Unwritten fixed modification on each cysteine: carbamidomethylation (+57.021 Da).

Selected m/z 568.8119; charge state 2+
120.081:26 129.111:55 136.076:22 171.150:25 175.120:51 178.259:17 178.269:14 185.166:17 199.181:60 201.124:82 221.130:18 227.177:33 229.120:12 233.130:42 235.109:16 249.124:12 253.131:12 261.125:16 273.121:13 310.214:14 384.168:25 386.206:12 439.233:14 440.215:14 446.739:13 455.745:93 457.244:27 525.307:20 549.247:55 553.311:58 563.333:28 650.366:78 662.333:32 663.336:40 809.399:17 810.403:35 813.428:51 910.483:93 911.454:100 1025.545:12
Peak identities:
175.12 y1 +R
549.25 y5
662.33 y6 +L
809.40 y7 +F
227.18 b2 +LL
273.12 y2-NH3
310.21 b3-H2O
199.18 a2
120.08 imm(F)
Potential peptides:
1. LLTFLGAMDR: very strong
Mods: none
Formula: C51H85N13O14S
Calculated monoisotopic mass: 1135.6060 Da
Error: +2.9 ppm
Explained intensity: 22%
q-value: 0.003
Source protein: ATP phosphoribosyltransferase regulatory subunit (hisZ, Q2KC03)
Position in protein: 344-353
Neutral mass: 1135.609 Da
Residues the ladder does not order: G6-D9

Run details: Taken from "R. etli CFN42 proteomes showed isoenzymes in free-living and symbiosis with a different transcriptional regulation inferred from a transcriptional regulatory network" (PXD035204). Derived from Rhizobium etli CFN 42. The proteins had been digested by trypsin. Setup: LTQ, HCD.